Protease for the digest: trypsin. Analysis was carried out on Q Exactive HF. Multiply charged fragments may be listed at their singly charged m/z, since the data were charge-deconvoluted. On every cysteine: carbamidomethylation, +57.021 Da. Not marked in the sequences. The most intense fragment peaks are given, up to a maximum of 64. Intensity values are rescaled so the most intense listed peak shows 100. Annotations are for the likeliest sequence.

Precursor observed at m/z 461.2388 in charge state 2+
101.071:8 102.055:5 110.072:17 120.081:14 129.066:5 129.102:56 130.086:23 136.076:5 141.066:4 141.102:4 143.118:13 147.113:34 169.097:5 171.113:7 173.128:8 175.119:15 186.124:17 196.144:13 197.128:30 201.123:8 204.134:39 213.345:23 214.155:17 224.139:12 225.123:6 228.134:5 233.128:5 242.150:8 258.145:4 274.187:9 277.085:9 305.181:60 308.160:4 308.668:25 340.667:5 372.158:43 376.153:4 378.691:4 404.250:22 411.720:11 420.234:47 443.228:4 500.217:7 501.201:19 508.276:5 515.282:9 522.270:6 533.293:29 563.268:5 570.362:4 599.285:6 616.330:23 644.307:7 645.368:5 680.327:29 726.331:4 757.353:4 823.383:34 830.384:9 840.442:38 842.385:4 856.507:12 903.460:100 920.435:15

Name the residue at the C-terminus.
K, that is, lysine.

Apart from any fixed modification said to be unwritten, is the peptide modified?
Yes, the peptide bears oxidation on M3.

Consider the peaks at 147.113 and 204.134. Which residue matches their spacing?
The residue matching the gap of 57.021 is glycine (G), residue mass 57.021.

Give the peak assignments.
147.113 y1; 204.134 y2; 305.181 y3; 404.250 y4; 533.293 y5; 680.327 y6; 340.667 y6^2; 242.150 b2; 129.102 y1-H2O; 130.086 y1-NH3; 186.124 y2-H2O; 515.282 y5-H2O; 258.145 y5-H2O^2; 616.330 y6-CH4SO; 308.668 y6-CH4SO^2; 224.139 b2-H2O; 225.123 b2-NH3; 372.158 b3-NH3; 500.217 b4-H2O; 501.201 b4-NH3; 599.285 b5-H2O; 757.353 b7-H2O; 101.071 a1; 214.155 a2; 376.153 int. M(ox)EV; 102.055 immonium E

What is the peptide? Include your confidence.
QLM(ox)EVTGK
Certainty: 99%
Runners-up: nothing close

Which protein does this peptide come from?
Ubiquitin-associated protein 2 (UBAP2, Q5T6F2), residues 59 to 66.